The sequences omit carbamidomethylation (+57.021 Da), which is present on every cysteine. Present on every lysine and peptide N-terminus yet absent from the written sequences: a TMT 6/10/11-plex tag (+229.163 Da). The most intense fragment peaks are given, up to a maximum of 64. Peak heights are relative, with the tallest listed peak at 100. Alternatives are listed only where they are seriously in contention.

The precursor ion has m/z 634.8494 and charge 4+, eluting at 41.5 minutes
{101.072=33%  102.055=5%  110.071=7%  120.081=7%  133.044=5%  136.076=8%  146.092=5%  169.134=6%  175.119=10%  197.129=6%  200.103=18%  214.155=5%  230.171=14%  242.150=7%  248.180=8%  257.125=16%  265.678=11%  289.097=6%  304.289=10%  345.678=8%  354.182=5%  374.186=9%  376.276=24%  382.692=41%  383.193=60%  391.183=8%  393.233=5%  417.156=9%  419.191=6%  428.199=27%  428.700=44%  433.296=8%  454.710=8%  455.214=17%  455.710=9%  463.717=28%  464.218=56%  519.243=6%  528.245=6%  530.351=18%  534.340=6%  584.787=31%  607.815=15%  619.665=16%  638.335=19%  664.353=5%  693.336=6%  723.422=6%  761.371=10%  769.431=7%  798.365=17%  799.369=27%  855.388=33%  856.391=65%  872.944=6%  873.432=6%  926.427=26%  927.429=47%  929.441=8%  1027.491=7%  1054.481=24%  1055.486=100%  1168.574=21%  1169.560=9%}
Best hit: VLQGEENPLLPDEKPEDR
Match confidence: 60%
Annotated peaks:
imm. Q: 101.072
imm. E: 102.055
y1+: 175.119
tag ion: 230.171
y3+: 419.191
y8++: 607.815
y9++: 664.353
y11++: 769.431

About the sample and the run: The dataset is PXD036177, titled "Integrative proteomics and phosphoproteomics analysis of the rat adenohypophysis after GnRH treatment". The sample was prepared from Rattus norvegicus. Experimental condition: material: adenohypophysis; multiplexed conditions: negative control and GnRH (gonadorelin) treated. Enzymatic digestion was performed using trypsin. The peptide ions were fragmented by HCD; the mass spectrometer was Q Exactive HF.